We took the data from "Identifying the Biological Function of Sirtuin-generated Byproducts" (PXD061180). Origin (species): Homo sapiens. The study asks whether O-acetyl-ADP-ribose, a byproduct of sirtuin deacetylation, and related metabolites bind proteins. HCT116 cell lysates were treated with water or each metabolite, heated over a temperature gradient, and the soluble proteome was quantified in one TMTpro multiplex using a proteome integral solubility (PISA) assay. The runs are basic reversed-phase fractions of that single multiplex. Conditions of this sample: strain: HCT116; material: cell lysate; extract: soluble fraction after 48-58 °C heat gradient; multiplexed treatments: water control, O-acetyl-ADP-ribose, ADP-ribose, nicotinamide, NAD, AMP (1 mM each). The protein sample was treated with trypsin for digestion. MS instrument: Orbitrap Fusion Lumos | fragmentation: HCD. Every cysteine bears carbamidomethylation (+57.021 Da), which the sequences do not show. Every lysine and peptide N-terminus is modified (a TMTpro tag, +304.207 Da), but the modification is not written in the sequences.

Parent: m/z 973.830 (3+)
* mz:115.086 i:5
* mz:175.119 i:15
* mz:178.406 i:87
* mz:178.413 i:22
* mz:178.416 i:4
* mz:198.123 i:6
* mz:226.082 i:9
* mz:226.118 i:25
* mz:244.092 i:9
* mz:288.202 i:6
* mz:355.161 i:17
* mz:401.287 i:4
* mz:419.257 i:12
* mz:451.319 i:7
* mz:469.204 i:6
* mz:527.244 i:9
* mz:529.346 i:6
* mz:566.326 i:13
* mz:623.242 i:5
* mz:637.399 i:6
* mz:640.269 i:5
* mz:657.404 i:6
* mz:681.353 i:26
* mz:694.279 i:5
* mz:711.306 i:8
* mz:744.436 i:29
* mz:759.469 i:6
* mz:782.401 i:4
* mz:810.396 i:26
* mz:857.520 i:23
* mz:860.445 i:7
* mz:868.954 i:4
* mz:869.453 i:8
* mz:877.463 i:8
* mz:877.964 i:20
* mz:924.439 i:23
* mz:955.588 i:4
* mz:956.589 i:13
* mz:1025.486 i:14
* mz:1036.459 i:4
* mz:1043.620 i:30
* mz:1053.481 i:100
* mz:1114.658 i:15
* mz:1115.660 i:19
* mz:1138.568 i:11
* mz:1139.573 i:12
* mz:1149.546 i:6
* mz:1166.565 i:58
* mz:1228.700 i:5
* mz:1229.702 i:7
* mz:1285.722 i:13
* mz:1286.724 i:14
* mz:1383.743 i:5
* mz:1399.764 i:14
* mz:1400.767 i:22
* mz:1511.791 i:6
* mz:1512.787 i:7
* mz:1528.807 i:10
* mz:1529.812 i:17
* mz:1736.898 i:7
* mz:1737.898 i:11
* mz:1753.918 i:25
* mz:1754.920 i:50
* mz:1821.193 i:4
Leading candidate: NFDENEIPQENGNASVISQQIIR
Chance of being right: 99%
Mods: only the fixed ones | Molecular formula: C118[13C]7H200N34[15N]2O44 | Calculated monoisotopic mass: 2918.4695 Da | Bond coverage: 21 of 22 | Species: Homo sapiens
Explained peaks:
  1053.48 b6
  1166.57 b7
  1754.92 y16 isotope
  1043.62 y9
  744.44 y6
  681.35 b3
  810.40 b4
  226.12 internal-PQ
  1753.92 y16
  924.44 b5
  857.52 y7
  1400.77 y13 isotope
  1115.66 y10 isotope
  1529.81 y14 isotope
  355.16 internal-PQE
  1114.66 y10
  175.12 y1
  1025.49 a6
  1286.72 y12 isotope
  1399.76 y13
  956.59 y8
  566.33 b2
  1285.72 y12
  1139.57 a7 isotope
  419.26 b1
  1737.90 y16-NH3 isotope
  1138.57 a7
  1528.81 y14
  226.08 internal-EN-H2O
  244.09 internal-EN
  869.45 y16-NH3(2+) isotope
  877.46 y16(2+)
  1512.79 y14-NH3 isotope
  1229.70 y11 isotope
  1736.90 y16-NH3
  469.20 internal-PQEN
  657.40 y5
  1511.79 y14-NH3
  288.20 y2
  198.12 internal-PQ-CO
  529.35 y4
  1149.55 b7-NH3
  1228.70 y11
  640.27 internal-PQENGN
  868.95 y16-NH3(2+)
  401.29 y3
  1036.46 b6-NH3
  782.40 a4